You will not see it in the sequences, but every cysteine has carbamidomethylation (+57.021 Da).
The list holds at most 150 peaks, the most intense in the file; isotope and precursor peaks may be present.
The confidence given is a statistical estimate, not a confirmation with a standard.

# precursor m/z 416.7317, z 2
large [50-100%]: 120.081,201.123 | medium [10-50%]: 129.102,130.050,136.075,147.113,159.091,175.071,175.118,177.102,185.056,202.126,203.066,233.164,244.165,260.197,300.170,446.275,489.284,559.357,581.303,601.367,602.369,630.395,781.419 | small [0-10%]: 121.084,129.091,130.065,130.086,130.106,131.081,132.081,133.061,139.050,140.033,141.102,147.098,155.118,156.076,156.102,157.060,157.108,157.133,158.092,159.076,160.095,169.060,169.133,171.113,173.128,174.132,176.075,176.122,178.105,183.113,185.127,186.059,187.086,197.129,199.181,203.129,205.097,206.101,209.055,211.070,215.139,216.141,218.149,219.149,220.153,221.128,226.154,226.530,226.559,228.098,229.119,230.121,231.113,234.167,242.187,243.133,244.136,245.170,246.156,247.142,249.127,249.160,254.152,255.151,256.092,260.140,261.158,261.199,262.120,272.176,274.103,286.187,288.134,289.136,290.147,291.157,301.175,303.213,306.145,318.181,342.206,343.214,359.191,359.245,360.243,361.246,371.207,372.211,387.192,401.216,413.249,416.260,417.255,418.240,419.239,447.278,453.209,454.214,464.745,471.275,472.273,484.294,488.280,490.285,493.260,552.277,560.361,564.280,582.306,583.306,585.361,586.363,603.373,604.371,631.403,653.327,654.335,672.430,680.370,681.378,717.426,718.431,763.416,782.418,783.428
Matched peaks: 129.102 y1-H2O, 130.086 y1-NH3, 147.113 y1, 159.091 immonium W, 160.095 immonium W 13C, 175.071 a2, 176.075 a2 13C, 185.056 b2-H2O, 186.059 b2-H2O 13C, 203.066 b2, 242.187 y2-H2O, 256.092 b3-H2O, 260.197 y2, 261.199 y2 13C, 274.103 b3, 371.207 int(ALW), 372.211 int(ALW) 13C, 446.275 y3, 447.278 y3 13C, 484.294 int(ALWL), 559.357 y4, 560.361 y4 13C, 630.395 y5, 631.403 y5 13C, 717.426 y6, 718.431 y6 13C
Proposed sequence: DSALWLK
Match confidence: 99%
Next best: none close
Modified residues: none | Explained intensity: 26% | Cleavages seen: 6 of 6 | Protein: Beta-glucosidase (Ferpe_0040, H9U9K9) | Position in protein: 427-433 | Organism: Fervidobacterium pennivorans | Measured neutral mass: 831.449 Da | Residues the ladder does not order: none
Probably co-isolated: FLGFTVYDRK, charge 3, m/z 415.89; its peaks: 261.158 b2, 303.213 y2, 318.181 b3, 418.240 y3, 581.303 y4, 680.370 y5, 781.419 y6

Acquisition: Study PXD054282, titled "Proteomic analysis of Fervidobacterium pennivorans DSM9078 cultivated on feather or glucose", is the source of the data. Material from Fervidobacterium pennivorans DSM 9078 was analysed. Conditions of this sample: strain: DSM 9078; genome: CP003260. Proteins were cut into peptides with trypsin. Data were collected on Orbitrap Exploris 480.